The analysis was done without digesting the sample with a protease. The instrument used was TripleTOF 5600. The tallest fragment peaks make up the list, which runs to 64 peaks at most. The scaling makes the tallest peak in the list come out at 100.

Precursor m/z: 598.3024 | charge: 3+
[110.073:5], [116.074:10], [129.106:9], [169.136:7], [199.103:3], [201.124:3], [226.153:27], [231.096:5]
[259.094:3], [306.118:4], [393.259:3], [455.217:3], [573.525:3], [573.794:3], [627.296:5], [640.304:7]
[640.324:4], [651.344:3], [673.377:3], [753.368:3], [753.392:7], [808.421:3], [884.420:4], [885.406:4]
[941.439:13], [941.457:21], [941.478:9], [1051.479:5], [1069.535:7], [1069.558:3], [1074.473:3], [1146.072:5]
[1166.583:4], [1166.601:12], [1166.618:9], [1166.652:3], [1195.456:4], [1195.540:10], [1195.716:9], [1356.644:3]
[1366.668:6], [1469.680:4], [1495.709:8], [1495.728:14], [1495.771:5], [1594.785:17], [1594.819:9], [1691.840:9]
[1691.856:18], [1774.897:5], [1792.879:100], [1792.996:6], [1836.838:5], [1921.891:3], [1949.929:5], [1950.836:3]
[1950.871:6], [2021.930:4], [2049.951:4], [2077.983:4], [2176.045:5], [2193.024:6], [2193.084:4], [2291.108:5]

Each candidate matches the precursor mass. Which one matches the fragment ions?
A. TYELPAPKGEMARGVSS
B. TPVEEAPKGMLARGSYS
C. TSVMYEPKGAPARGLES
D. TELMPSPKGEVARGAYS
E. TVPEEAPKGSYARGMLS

The peptide is TPVEEAPKGMLARGSYS (B). Matched b and y ions stand at 1 for A, 11 for B, 2 for C, 4 for D and 9 for E.

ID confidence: firm, 99%
Explained peaks:
- y6, 640.304
- y7, 753.392
- y8, 884.420
- y9, 941.457
- y10, 1069.535
- y11, 1166.601
- y13, 1366.668
- y14, 1495.728
- y15, 1594.785
- y16, 1691.840
- b6, 627.296
- prec, 1792.879